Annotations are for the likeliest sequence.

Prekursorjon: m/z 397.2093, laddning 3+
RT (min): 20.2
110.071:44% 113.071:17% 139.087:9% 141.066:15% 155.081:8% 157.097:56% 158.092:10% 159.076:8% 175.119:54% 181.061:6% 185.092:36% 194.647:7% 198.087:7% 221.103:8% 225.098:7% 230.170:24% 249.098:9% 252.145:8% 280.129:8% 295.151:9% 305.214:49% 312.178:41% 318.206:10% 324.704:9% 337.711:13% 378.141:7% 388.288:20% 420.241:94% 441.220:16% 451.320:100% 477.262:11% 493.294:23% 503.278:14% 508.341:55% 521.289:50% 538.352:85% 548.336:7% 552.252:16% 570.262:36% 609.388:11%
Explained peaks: {"y1": 175.12, "y2": 312.18, "y3": 441.22, "y4": 570.26, "b1": 420.24, "b2": 521.29, "y1-NH3": 158.09, "y2-NH3": 295.15, "y4-H2O": 552.25, "b2-H2O": 503.28, "a2": 493.29, "imm H": 110.07, "whole tag": 305.21}
Likeliest peptide: (tmtpro)-DTVEEHR (high, 99%)
Modified residues: a TMTpro tag on the N-terminus | Calculated monoisotopic mass: 1188.6060 Da | Precursor mass error: +0.1 ppm | Backbone bonds with an ion: 6 of 6 | Protein match: Tryptophan--tRNA ligase, cytoplasmic (Wars1, P32921) | Protein positions: 386-392 | Measured neutral mass: 1188.606 Da

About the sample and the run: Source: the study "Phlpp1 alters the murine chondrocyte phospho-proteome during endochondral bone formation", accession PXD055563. Sample organism: Mus musculus. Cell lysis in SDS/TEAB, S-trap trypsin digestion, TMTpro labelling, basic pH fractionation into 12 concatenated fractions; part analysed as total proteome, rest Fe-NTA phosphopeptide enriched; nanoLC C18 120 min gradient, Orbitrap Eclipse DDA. Experimental condition: material: chondrocytes; extract: total protein (unenriched); fraction: 04. Proteolysis: trypsin.